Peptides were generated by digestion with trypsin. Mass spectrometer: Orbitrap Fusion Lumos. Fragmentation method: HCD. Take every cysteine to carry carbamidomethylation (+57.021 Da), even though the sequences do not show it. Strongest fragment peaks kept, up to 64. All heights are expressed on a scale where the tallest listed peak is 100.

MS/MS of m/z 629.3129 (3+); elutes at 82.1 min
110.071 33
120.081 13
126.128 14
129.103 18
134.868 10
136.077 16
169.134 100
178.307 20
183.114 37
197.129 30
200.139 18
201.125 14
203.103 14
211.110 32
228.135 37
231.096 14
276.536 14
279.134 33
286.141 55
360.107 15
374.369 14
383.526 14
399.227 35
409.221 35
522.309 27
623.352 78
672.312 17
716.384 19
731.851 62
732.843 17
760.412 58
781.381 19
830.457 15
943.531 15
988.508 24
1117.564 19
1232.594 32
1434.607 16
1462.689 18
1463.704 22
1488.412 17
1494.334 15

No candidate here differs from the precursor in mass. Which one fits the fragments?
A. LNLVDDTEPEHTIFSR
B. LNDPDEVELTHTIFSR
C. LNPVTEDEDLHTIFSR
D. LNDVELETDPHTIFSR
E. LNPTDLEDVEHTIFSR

Best fit: C
The b and y ion matches total 5 for A, 5 for B, 10 for C, 5 for D and 8 for E.

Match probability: 99%
Peak identities:
mz,ion
110.071,imm(H)
120.081,imm(F)
169.134,PV-CO internal
183.114,VT-H2O internal
197.129,PV internal
200.139,a2
201.125,VT internal
203.103,TE-CO internal
211.110,b2-NH3
228.135,b2
231.096,TE internal
360.107,DED internal
409.221,y3
522.309,y4
623.352,y5
672.312,y11-H2O^2+
731.851,y12^2+
760.412,y6
781.381,y13^2+
1117.564,y9
1232.594,y10
1462.689,y12
1463.704,y12 13C